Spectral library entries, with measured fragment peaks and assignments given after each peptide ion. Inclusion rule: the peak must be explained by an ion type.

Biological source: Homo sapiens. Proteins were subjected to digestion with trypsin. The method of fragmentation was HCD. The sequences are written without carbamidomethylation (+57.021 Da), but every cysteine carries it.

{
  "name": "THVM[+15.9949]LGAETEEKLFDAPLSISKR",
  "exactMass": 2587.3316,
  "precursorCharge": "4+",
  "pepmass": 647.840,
  "mz_values": [120.081, 175.119, 590.362, 110.072, 239.114, 102.055, 800.500, 703.449, 338.184, 390.248, 855.411, 503.329, 400.753, 157.109, 485.218, 871.541, 726.363, 158.093, 986.551, 719.364, 112.087, 892.457],
  "intensity_values": [100, 92, 88, 53, 42, 35, 34, 34, 29, 26, 22, 19, 18, 15, 10, 9, 9, 9, 8, 7, 7, 6],
  "ion": ["imm(F)", "y(1)", "y(5)", "imm(H)", "b(2)", "imm(E)", "y(7)", "y(6)", "b(3)", "y(3)", "b(8)", "y(4)", "y(7)²⁺", "y(1)-H2O", "b(4)", "y(8)", "b(7)", "y(1)-NH3", "y(9)", "b(13)-H2O²⁺", "imm(R-NH3)", "b(9)-CH4SO"]
}
Posterior probability: 0.99

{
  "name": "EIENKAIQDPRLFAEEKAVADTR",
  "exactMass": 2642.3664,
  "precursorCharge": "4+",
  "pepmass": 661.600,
  "mz_values": [534.960, 276.167, 632.338, 1041.523, 561.301, 462.231, 801.934, 1023.511, 215.139, 714.396, 657.349, 942.483, 657.098, 685.354, 878.461, 790.075, 667.343, 877.957, 445.245, 801.089, 798.437, 758.415, 380.720, 781.405, 677.362, 614.318, 933.475, 869.455, 585.350, 391.194, 695.036, 436.236, 780.430, 243.136, 225.124, 923.477, 813.434, 868.951, 1015.539, 514.311, 354.171, 244.094, 758.075, 720.065, 596.303, 980.019, 259.140],
  "intensity_values": [100, 89, 43, 40, 27, 19, 18, 17, 17, 16, 12, 11, 10, 9, 8, 8, 7, 7, 6, 6, 5, 5, 5, 5, 5, 4, 4, 4, 4, 4, 4, 4, 4, 3, 3, 3, 3, 3, 3, 3, 3, 3, 3, 2, 1, 1, 1],
  "ion": ["y(14)³⁺", "y(2)", "y(6)", "b(9)", "y(5)", "y(4)", "y(14)²⁺", "b(9)-H2O", "a(2)", "int(PRLFAE)", "prec-NH3⁴⁺", "b(16)²⁺", "prec-H2O⁴⁺", "b(6)", "b(15)²⁺ 13C", "b(21)³⁺", "b(6)-H2O", "b(15)²⁺", "y(8)²⁺", "y(21)³⁺", "b(7)", "y(20)³⁺ 13C", "y(7)²⁺", "b(7)-NH3", "y(18)³⁺", "b(5)", "b(16)-H2O²⁺", "b(15)-H2O²⁺ 13C", "int(PRLFA)", "y(3)", "b(18)³⁺", "y(8)-H2O²⁺", "b(7)-H2O", "b(2)", "b(2)-H2O", "y(16)²⁺", "b(14)²⁺", "b(15)-H2O²⁺", "y(18)²⁺", "int(PRLF)", "b(3)-H2O", "int(EN)", "y(20)³⁺", "y(19)³⁺", "b(5)-H2O", "y(17)²⁺", "y(2)-NH3"]
}
Posterior probability: 0.99

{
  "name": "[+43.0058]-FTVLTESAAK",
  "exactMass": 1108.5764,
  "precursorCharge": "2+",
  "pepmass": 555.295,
  "mz_values": [719.391, 606.308, 120.081, 376.220, 818.459, 218.149, 505.261, 147.112, 701.381, 129.102, 289.187, 201.123, 215.139, 185.164, 130.086, 163.086, 274.119, 716.364, 102.055, 191.081, 487.248, 197.129, 400.730, 213.159, 300.118, 389.166, 292.129, 318.129, 800.450, 373.187, 200.139, 919.503, 231.097, 187.145, 159.077, 217.082, 213.087],
  "intensity_values": [100, 70, 58, 19, 18, 16, 16, 14, 11, 11, 10, 8, 7, 7, 7, 7, 6, 6, 5, 5, 4, 4, 4, 4, 3, 3, 3, 3, 3, 3, 2, 2, 2, 2, 2, 2, 1],
  "ion": ["y(7)", "y(6)", "imm(F)", "y(4)", "y(8)", "y(2)", "y(5)", "y(1)", "y(7)-H2O", "y(1)-H2O", "y(3)", "y(2)-NH3", "int(LT)", "int(VL-CO)", "y(1)-NH3", "a(1)", "b(2)-H2O", "b(6)-H2O", "imm(E)", "b(1)", "y(5)-H2O", "int(LT-H2O)", "y(8)-H2O²⁺", "int(VL)", "int(TES-H2O)", "int(TESA)", "b(2)", "int(TES)", "y(8)-H2O", "b(3)-H2O", "y(2)-H2O", "y(9)", "int(TE)", "int(LT-CO)", "int(SA)", "int(ES)", "int(TE-H2O)"]
}
Posterior probability: 0.99

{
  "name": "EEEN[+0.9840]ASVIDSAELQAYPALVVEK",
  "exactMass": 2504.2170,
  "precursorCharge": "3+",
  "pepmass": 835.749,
  "mz_values": [755.466, 918.530, 989.568, 242.149, 1117.632, 375.224, 136.076, 147.113, 102.055, 282.181, 241.083, 1275.527, 474.289, 259.092, 378.236, 276.155, 169.097, 381.250, 742.293, 201.087, 129.103, 258.145, 760.303, 159.077, 229.118, 231.098, 130.086, 256.092, 370.126, 403.146, 101.072, 313.187, 855.377, 480.318, 485.153, 556.190, 388.135, 550.310, 873.385, 459.768, 316.113, 574.193, 643.223, 658.410, 288.118, 298.140, 201.123, 609.358, 274.103, 141.102, 245.076, 316.148, 261.125, 332.160],
  "intensity_values": [100, 65, 56, 31, 29, 29, 28, 21, 20, 19, 19, 17, 16, 16, 14, 14, 13, 12, 12, 12, 12, 12, 11, 11, 11, 10, 10, 10, 10, 10, 9, 9, 9, 9, 9, 8, 8, 8, 8, 7, 7, 6, 5, 5, 5, 5, 5, 4, 4, 4, 4, 3, 3, 3],
  "ion": ["y(7)", "y(8)", "y(9)", "int(LQ)", "y(10)", "y(3)", "imm(Y)", "y(1)", "a(1)", "int(PAL)", "b(2)-H2O", "b(12)", "y(4)", "b(2)", "y(7)²⁺", "y(2)", "int(PA)", "int(PALV)", "b(7)-H2O", "int(AE)", "y(1)-H2O", "y(2)-H2O", "b(7)", "int(AS)", "int(ID)", "a(2)", "y(1)-NH3", "int(N[+0.9840]AS-H2O)", "b(3)-H2O", "int(EN[+0.9840]AS)", "imm(Q)", "int(LQA)", "b(8)-H2O", "int(PALVV)", "b(4)-H2O", "b(5)-H2O", "b(3)", "y(10)-H2O²⁺", "b(8)", "y(8)²⁺", "int(EN[+0.9840]A)", "b(5)", "b(6)-H2O", "y(6)", "int(SAE)", "int(IDS-H2O)", "int(ID-CO)", "int(PALVVE)", "int(N[+0.9840]AS)", "int(PA-CO)", "int(EN[+0.9840])", "int(IDS)", "int(YP)", "int(AYP)"]
}
Posterior probability: 0.99